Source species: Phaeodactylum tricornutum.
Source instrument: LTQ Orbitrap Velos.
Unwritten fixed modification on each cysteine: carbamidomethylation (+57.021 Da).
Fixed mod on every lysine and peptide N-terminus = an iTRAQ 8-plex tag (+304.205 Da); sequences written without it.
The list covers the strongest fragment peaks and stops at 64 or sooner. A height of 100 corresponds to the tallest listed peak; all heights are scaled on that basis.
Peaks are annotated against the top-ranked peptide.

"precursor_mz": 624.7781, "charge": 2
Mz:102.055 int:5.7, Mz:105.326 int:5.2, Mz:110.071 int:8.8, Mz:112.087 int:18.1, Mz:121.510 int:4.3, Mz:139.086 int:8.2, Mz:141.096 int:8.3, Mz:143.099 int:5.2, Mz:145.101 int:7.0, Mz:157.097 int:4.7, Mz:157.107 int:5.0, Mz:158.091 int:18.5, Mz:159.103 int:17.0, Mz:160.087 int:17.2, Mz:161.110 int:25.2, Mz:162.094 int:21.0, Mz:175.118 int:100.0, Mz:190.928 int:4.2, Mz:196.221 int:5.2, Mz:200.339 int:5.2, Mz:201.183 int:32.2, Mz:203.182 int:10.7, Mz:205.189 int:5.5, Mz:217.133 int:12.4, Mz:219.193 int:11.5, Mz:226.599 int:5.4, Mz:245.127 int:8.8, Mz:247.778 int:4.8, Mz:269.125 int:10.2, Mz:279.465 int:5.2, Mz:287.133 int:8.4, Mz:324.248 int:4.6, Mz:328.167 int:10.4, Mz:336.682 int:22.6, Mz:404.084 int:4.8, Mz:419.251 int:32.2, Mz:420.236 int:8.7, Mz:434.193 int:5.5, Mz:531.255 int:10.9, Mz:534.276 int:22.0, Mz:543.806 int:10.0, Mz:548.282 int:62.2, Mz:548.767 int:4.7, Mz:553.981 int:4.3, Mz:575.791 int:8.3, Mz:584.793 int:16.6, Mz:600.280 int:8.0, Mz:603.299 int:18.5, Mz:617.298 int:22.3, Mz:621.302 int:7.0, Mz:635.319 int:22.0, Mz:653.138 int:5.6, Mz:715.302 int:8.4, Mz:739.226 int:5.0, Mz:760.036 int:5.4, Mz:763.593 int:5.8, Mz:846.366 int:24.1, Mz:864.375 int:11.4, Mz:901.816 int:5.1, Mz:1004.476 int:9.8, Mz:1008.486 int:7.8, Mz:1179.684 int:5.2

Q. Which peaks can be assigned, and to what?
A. y1 = 175.118, y4 = 548.282, y5 = 715.302, b1 = 419.251, b2 = 534.276, y1-H2O = 157.107, y1-NH3 = 158.091, y4-NH3 = 531.255, y5-H3PO4 = 617.298, b3-H3PO4 = 603.299, parent-H3PO4²⁺ = 575.791, E immonium = 102.055, R-NH3 immonium = 112.087

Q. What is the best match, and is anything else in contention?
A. NDS(ph)EPFR
Match confidence: highly likely, 90%
Runners-up: NDS(ph)PEFR (less likely, 5%)
The order of two neighbouring residues is in doubt.

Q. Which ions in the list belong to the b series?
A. b1 and b2.

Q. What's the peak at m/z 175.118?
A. m/z 175.118 represents y1, namely the last residue (R), charge 1+.

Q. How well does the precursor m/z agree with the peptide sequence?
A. We calculate m/z 624.7818, so the error is -5.9 ppm.